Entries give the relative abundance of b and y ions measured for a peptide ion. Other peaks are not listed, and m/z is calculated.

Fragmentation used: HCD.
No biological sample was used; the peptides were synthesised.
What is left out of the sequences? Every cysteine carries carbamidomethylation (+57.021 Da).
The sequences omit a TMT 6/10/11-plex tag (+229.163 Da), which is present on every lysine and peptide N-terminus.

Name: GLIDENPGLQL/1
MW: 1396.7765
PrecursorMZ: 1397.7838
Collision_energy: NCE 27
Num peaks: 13
260.1605 10 y(2)
287.1917 20 b(1)
400.2757 70 b(2)
513.3598 140 b(3)
527.3188 220 y(5)
628.3867 450 b(4)
641.3617 40 y(6)
757.4293 290 b(5)
871.4723 999 b(6)
968.5250 60 b(7)
1025.5465 110 b(8)
1138.6306 320 b(9)
1266.6891 300 b(10)

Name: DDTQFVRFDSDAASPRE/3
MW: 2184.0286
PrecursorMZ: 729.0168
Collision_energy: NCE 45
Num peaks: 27
148.0604 60 y(1)
304.1616 40 y(2)
345.1971 440 b(1)
401.2143 310 y(3)
460.2241 999 b(2)
474.2069 10 y(9)^2
488.2463 120 y(4)
546.2878 110 b(7)^2
559.2834 130 y(5)
561.2718 490 b(3)
619.8220 20 b(8)^2
625.7916 20 y(11)^2
630.3206 849 y(6)
677.3354 260 b(9)^2
689.3303 949 b(4)
720.8515 40 b(10)^2
745.3475 70 y(7)
778.3649 759 b(11)^2
813.8835 100 b(12)^2
832.3795 260 y(8)
836.3987 390 b(5)
849.4020 40 b(13)^2
863.4132 50 y(15)^2
920.9266 20 y(16)^2
935.4672 100 b(6)
947.4065 110 y(9)
1094.4749 90 y(10)

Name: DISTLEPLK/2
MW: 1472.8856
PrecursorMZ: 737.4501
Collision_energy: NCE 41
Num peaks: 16
345.1971 999 b(1)
376.2757 519 y(1)
458.2812 260 b(2)
489.3598 90 y(2)
545.3132 310 b(3)
586.4125 709 y(3)
646.3609 420 b(4)
715.4551 120 y(4)
759.4450 210 b(5)
828.5392 40 y(5)
888.4876 240 b(6)
929.5869 30 y(6)
985.5403 30 b(7)
1016.6190 30 y(7)
1098.6244 10 b(8)
1129.7030 10 y(8)

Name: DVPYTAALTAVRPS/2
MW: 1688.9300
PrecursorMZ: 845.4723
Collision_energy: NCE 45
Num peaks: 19
203.1026 90 y(2)
345.1971 999 b(1)
359.2037 20 y(3)
443.2613 20 y(9)^2
444.2656 210 b(2)
458.2722 20 y(4)
529.3093 30 y(5)
541.3184 30 b(3)
630.3569 20 y(6)
704.3817 60 b(4)
743.4410 20 y(7)
805.4293 50 b(5)
814.4781 30 y(8)
876.4664 60 b(6)
885.5153 20 y(9)
947.5035 60 b(7)
986.5629 20 y(10)
1246.6790 60 y(12)
1345.7474 40 y(13)